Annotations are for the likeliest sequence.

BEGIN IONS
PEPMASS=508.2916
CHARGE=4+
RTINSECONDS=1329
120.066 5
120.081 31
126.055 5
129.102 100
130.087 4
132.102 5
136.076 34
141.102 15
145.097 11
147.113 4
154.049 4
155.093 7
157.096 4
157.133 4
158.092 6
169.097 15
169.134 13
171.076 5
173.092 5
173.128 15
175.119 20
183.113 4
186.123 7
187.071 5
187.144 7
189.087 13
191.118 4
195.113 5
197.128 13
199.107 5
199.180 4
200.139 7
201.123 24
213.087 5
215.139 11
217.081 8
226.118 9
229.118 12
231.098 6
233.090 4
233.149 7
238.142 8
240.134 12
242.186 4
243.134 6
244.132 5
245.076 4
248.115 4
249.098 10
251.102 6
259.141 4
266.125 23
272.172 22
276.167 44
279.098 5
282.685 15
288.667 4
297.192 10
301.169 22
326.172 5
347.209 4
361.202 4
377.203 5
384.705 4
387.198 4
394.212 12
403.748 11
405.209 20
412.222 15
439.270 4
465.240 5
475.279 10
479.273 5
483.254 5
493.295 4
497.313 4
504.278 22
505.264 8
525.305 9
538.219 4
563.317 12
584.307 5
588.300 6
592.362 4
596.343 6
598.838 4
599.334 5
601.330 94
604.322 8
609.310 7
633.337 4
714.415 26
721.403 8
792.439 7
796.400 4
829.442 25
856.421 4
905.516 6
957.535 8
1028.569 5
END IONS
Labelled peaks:
| m/z | ion |
|---|---|
| 175.12 | y1 |
| 276.17 | y2 |
| 405.21 | y3 |
| 504.28 | y4 |
| 601.33 | y5 |
| 301.17 | y5++ |
| 714.42 | y6 |
| 829.44 | y7 |
| 957.54 | y8 |
| 479.27 | y8++ |
| 1028.57 | y9 |
| 563.32 | y10++ |
| 598.84 | y11++ |
| 266.13 | b2 |
| 592.36 | b5 |
| 721.40 | b6 |
| 361.20 | b6++ |
| 905.52 | b8 |
| 158.09 | y1-NH3 |
| 259.14 | y2-NH3 |
| 387.20 | y3-H2O |
| 244.13 | y4-NH3++ |
| 584.31 | y5-NH3 |
| 248.12 | b2-H2O |
| 249.10 | b2-NH3 |
| 475.28 | b4-H2O |
| 238.14 | b4-H2O++ |
| 240.13 | int(APA) |
| 297.19 | int(PAK) |
| 326.17 | int(DLP) |
| 412.22 | int(PAKD) |
| 525.31 | int(PAKDL) |
| 599.33 | y11++ M+1 |
Sequences that fit:
- HQKVVEIAPAKDLPVETR	60%
- HQKVVELAPAKDLPVETR	35%
The sequence fits with Ile and with Leu.

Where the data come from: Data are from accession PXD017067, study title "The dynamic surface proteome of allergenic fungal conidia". Sample details: organism: Alternaria alternata; material: resting conidia. Protease for the digest: trypsin. Spectra from Q Exactive.